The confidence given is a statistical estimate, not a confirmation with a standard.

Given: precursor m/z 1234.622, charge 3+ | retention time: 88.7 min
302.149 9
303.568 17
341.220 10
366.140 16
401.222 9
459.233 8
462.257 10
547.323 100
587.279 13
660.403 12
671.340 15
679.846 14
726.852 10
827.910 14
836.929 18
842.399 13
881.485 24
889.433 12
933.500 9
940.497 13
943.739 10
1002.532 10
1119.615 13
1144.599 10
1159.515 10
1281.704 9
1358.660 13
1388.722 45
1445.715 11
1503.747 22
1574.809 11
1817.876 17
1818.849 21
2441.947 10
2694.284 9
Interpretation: QYLAQEGVIDQISNIIVGADADPFSSFYLPGFVK [probable]
Calculated monoisotopic mass: 3700.8665 Da | Intensity explained: 51% | Organism: Bos taurus | Residues whose order the peaks leave open: Q1-V8, D10-S13, N14-V17, G18-D20, P23-F24, S25-Y28, P30-K34
Marked peaks: 302.149 int(PGF); 341.220 int(NII); 459.233 b4-NH3; 547.323 y5; 587.279 b5-NH3; 660.403 y6; 889.433 b8; 1002.532 b9; 1144.599 y10; 1388.722 y12; 1445.715 b13; 1503.747 y13; 1574.809 y14; 1817.876 y17

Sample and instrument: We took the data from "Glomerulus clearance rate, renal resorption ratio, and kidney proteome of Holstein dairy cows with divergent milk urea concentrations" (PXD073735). Sample from Bos taurus. Sample details: strain: German Holstein; material: kidney cortex and medulla; medium: total mixed ration, 15% crude protein. Digestion enzyme: trypsin. For these measurements the instrument was Q Exactive HF.